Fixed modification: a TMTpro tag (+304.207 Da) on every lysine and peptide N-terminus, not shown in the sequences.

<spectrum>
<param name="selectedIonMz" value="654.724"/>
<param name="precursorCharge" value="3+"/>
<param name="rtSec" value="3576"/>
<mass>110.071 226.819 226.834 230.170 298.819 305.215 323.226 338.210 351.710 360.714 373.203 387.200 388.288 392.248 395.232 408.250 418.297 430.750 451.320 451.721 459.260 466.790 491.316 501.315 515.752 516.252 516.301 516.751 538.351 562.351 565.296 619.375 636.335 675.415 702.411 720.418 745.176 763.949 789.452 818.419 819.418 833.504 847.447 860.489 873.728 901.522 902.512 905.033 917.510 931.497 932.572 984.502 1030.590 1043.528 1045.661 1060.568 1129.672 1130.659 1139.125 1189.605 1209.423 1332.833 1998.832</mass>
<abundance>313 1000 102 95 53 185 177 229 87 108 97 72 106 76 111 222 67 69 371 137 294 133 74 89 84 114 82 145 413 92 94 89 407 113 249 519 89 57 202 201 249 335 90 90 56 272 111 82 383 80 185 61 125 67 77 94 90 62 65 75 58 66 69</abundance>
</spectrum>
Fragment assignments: 110.071 = imm. H, 305.215 = whole tag, 338.210 = y3 2+, 392.248 = b1, 395.232 = y5 2+, 430.750 = y6 2+, 451.320 = y1, 459.260 = y7 2+, 491.316 = b2, 538.351 = y2, 562.351 = b3, 619.375 = b4, 675.415 = y3, 702.411 = b5-H2O, 720.418 = b5, 789.452 = y5, 833.504 = b6, 860.489 = y6, 917.510 = y7, 932.572 = b7, 1030.590 = y8, 1045.661 = b8, 1129.672 = y9
Assignment: SVAGTIVLGAGGHSK (0.99)
Modifications: only the fixed ones | Chemical formula: C74[13C]14H150N20[15N]4O25 | Calculated mass: 1961.1555 Da | Explained intensity: 47% | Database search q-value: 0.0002 | Protein: Hexapeptide transferase family protein (Bd1684, Q6MMF0) | Taxon: Bdellovibrio bacteriovorus

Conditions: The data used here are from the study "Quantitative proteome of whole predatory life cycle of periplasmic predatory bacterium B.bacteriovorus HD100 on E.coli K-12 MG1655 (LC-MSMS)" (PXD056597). Organism of origin: Bdellovibrio bacteriovorus HD100. For digestion, trypsin was used. The instrument in this experiment was Orbitrap Fusion Lumos.